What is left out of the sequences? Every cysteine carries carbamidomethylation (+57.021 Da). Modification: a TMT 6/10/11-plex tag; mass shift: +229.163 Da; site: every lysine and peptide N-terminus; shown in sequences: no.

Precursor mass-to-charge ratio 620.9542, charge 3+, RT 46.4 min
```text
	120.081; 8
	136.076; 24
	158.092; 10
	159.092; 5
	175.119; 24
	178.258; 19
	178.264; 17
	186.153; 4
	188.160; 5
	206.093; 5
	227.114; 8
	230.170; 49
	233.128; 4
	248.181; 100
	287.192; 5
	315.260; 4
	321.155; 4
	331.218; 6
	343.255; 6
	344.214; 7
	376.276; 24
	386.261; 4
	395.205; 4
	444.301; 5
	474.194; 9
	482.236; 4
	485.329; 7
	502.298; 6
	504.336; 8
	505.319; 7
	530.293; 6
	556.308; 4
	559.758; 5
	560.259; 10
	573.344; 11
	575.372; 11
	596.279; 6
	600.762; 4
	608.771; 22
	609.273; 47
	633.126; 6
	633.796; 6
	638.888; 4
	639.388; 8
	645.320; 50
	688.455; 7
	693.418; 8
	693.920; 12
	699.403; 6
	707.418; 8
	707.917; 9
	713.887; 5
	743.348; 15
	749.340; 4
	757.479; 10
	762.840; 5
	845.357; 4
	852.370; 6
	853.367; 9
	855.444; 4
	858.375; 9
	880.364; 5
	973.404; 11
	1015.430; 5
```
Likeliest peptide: GGWDSRDDFNSGYR
Assignment confidence: 99%
Runners-up: none close
Mods: only the fixed ones
Theoretical neutral mass: 1859.8390 Da
Error: +1.0 ppm
Backbone bonds with an ion: 11 of 13
Organism: Cricetulus griseus
Neutral mass: 1859.841 Da
Order not fixed by the main ion series: S5-R6, G12-Y13
Fragment matches:
645.320	b4
230.170	intact tag
136.076	immonium Y
175.119	y1
608.771	y10++
743.348	y6
973.404	y8
158.092	y1-NH3
474.194	int. DSRD
858.375	y7
120.081	immonium F
344.214	b2
530.293	b3
596.279	y5
502.298	a3
559.758	b8++
159.092	immonium W
287.192	b1
395.205	y3
321.155	y2-NH3
482.236	y4

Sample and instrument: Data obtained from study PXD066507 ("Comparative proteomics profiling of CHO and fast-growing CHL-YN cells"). Organism of origin: Cricetulus griseus. Conditions of this sample: tmt channels: CHO-K1-IgG cells, CHL-YN-IgG cells, lung tissue (triplicates); fraction: 23. The digesting enzyme was trypsin. Instrument: Orbitrap Fusion Lumos; fragmentation: HCD.